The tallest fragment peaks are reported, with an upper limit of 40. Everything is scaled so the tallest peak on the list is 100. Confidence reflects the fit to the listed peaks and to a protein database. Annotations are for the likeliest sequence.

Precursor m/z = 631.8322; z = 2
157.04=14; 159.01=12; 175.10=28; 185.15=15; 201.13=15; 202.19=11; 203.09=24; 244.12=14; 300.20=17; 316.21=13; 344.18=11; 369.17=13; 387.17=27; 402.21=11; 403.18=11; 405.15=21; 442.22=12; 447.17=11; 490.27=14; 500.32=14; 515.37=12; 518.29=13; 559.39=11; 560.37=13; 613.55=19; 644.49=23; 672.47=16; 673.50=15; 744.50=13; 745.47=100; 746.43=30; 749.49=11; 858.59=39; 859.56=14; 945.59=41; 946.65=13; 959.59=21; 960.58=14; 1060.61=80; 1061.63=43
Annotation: 402.21 [y3+] | 515.37 [y4+] | 644.49 [y5+] | 745.47 [y6+] | 858.59 [y7+] | 945.59 [y8+] | 1060.61 [y9+] | 203.09 [b2+] | 405.15 [b4+] | 518.29 [b5+] | 185.15 [b2-H2O+] | 300.20 [b3-H2O+] | 387.17 [b4-H2O+] | 500.32 [b5-H2O+] | 490.27 [a5+] | 175.10 [a2+ or y1+] | 746.43 [y6+ isotope] | 859.56 [y7+ isotope] | 946.65 [y8+ isotope] | 1061.63 [y9+ isotope]
Putative IDs:
1. TTDSITEILNR - 0.99
PTMs: none
Elemental formula: C52H91N15O21
Calculated monoisotopic mass: 1261.6514 Da
Mass error: -1.2 ppm
Intensity explained: 68%
Cleavages seen: 7 of 10
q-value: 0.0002
Observed mass: 1261.650 Da
Residues whose order the peaks leave open: L9-R11

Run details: Experimental condition: organism: enrichment culture (Acetobacterium wieringae and Comamonas sp.); material: cells; medium: H2/bicarbonate minimal medium; treatment: no isoprene; time: 10 days. Peptides were generated by digestion with trypsin. Fragmentation was carried out by HCD, with Orbitrap Fusion Lumos as the instrument. MS2 resolution: low (0.5 m/z tolerance).